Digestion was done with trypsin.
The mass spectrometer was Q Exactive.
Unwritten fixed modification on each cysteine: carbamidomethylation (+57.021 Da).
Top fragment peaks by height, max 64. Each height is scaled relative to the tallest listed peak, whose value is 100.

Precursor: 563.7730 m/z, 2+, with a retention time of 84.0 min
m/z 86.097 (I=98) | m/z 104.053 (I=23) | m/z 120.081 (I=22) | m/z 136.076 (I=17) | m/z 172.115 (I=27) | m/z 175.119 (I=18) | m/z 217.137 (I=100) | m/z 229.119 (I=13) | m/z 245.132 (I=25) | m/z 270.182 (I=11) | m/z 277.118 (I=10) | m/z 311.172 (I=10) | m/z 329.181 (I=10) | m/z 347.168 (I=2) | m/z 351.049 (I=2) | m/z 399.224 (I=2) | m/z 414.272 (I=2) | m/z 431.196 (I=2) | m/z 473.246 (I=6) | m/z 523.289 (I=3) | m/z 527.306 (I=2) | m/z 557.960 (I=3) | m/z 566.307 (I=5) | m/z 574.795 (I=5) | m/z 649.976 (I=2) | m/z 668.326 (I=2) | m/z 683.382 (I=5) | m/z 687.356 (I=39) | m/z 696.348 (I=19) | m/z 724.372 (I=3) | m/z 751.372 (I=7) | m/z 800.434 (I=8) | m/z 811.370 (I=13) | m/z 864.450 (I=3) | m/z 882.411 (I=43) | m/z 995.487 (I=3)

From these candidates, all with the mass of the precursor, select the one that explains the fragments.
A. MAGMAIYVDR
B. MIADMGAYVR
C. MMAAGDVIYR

Final answer: B, MIADMGAYVR.

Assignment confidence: near certain, 99%
Fragment annotation:
175.12: y1
696.35: y6
811.37: y7
882.41: y8
995.49: y9
245.13: b2
431.20: b4
217.14: a2
86.10: imm. L/I
104.05: imm. M
136.08: imm. Y